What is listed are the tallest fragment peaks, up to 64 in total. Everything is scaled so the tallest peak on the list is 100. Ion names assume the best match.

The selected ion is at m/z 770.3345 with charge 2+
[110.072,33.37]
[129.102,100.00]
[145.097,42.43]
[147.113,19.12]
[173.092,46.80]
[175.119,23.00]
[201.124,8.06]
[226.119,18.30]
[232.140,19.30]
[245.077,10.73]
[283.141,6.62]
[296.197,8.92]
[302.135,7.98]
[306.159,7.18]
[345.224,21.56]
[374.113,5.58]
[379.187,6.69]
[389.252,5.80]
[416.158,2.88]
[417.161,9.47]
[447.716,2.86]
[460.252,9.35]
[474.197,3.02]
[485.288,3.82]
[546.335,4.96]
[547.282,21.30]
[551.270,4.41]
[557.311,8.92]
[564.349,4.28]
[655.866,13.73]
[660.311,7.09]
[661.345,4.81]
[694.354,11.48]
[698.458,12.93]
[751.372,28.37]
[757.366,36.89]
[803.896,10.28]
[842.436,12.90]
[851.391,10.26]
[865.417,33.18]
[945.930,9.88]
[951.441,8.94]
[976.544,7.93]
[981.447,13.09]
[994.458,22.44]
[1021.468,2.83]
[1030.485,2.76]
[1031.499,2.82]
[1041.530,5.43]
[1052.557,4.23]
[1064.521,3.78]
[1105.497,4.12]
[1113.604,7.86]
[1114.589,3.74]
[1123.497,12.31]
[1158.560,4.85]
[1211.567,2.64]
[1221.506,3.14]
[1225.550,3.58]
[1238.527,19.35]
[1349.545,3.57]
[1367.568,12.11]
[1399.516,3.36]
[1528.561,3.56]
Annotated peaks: 173.092 b2+, 145.097 a2+, 865.417 y8+, 751.372 y7+, 175.119 y1+, 994.458 y9+, 345.224 y3+, 547.282 y5+, 1238.527 y11+, 232.140 y2+, 1123.497 y10+, 1367.568 y12+, 694.354 y6+, 245.077 int(ED), 417.161 b4+, 460.252 y4+, 302.135 b3+, 1105.497 y10-H2O+, 1221.506 y11-NH3+
First choice: TAEDEENGFSDLGR
Probability: 99%
Also possible: none found
Modifications: none
Chemical formula: C62H94N18O28
Monoisotopic mass: 1538.6485 Da
Error: +3.9 ppm
Explained intensity: 44%
Bonds covered: 12 of 13
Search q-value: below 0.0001

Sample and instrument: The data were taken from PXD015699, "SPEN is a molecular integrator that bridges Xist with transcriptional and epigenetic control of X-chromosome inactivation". Taxon: Mus musculus. Experimental condition: material: nuclear extract; extract: GFP-trap immunoprecipitate. The peptides come from proteins digested with trypsin. Instrument: Q Exactive HF-X, HCD.